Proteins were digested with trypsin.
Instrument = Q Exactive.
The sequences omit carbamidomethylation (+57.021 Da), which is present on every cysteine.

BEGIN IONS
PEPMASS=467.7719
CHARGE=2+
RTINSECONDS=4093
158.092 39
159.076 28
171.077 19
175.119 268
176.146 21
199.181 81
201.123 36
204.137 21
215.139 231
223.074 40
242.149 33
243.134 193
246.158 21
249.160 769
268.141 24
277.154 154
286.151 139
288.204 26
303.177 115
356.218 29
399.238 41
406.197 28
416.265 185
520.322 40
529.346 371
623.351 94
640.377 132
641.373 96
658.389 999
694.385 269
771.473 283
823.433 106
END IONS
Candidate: YLELIQR [very strong, 99%]
Chemical formula: C43H71N11O12
Mass error: +0.9 ppm
Share of listed intensity explained: 81%
Backbone bonds with an ion: 6 of 6
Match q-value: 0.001
Stretches of unproven order: none
Fragment annotation: 158.09 -> y1-17; 175.12 -> y1; 215.14 -> int. LE-28; 242.15 -> int. IQ; 243.13 -> int. LE; 249.16 -> a2; 277.15 -> b2; 286.15 -> y2-17; 303.18 -> y2; 356.22 -> int. LEL; 399.24 -> y3-17; 406.20 -> b3; 416.27 -> y3; 529.35 -> y4; 640.38 -> y5-18; 658.39 -> y5; 771.47 -> y6